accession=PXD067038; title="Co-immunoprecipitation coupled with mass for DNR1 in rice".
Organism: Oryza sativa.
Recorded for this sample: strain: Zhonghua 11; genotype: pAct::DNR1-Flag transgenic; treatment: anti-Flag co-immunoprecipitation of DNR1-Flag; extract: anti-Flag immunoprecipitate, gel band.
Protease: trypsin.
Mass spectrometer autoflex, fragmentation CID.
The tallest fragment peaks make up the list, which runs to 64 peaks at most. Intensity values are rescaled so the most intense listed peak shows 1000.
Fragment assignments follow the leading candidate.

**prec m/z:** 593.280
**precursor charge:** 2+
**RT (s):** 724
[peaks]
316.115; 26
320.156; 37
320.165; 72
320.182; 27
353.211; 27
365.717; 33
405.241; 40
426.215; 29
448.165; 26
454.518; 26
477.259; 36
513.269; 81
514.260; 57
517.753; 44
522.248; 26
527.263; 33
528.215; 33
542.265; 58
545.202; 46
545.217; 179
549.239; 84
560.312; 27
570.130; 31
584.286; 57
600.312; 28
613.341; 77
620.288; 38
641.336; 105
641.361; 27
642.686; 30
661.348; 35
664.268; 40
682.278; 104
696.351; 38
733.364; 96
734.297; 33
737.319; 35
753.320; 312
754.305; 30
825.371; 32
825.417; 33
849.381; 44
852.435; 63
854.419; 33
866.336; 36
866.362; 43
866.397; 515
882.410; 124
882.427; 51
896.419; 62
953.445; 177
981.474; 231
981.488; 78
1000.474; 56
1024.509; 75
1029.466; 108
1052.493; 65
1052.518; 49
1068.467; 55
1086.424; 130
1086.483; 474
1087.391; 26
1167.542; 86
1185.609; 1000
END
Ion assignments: 316.12 [y3-H2O]; 320.17 [b3]; 448.17 [y4]; 517.75 [b10-H2O(2+)]; 545.22 [y5]; 584.29 [p-H2O(2+)]; 613.34 [a6]; 641.34 [b6]; 664.27 [y6-H2O]; 682.28 [y6]; 753.32 [y7]; 849.38 [y8-NH3]; 852.44 [b8]; 866.40 [y8]; 981.47 [b9]; 1029.47 [y9]; 1052.52 [b10]; 1068.47 [y10-H2O]; 1086.48 [y10]
Leading candidate: VGYIAHPNEAD (99%)
Modifications: none; Elemental formula: C52H76N14O18; Bonds covered: 10 of 10; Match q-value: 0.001; Measured neutral mass: 1184.545 Da